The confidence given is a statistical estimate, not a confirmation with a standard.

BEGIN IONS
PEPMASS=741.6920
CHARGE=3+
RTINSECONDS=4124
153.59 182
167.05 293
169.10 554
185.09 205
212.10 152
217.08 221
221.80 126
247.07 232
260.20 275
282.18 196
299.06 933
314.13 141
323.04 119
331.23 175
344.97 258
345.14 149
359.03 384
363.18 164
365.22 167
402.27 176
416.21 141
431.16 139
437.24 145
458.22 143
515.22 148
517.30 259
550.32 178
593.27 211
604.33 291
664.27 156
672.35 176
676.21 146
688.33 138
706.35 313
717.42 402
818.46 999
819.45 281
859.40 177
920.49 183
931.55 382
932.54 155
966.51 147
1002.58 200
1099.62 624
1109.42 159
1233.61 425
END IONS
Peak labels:
- 363.18: y3 +MGR
- 593.27: y5 +TE
- 706.35: y6 +L
- 819.45: y7 +L
- 920.49: y8 +T
- 1233.61: y11 +PSE
- 416.21: b4
- 859.40: b9
Peptide: ATKDSEAGVMPSETLLTEMGR
Assignment confidence: 0.90
Other possibilities: nothing close
PTMs: none
Calculated monoisotopic mass: 2222.0559 Da
Intensity explained: 16%
Bonds covered: 8 of 20
Protein: YCII-related domain-containing protein (NITMOv2_0432, A0A0K2G7D6)
Protein positions: 9-29
Protein's organism: Nitrospira moscoviensis
Precursor neutral mass: 2222.054 Da
Order not fixed by the main ion series: A1-D4, S5-V9, P11-E13, T17-E18, M19-R21

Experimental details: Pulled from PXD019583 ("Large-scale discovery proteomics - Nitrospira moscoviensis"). Sample origin: Nitrospira moscoviensis. Conditions of this sample: run type: fraction series; strain: M-1; genome: NZ_CP011801.1; material: cells; medium: NOB mineral salts medium with nitrite; setting: membrane bioreactor, steady state; extract: soluble protein fraction, high pH reversed-phase fractionated; fraction: high pH fraction 3. Proteins were subjected to digestion with trypsin. Instrument of acquisition: Q Exactive.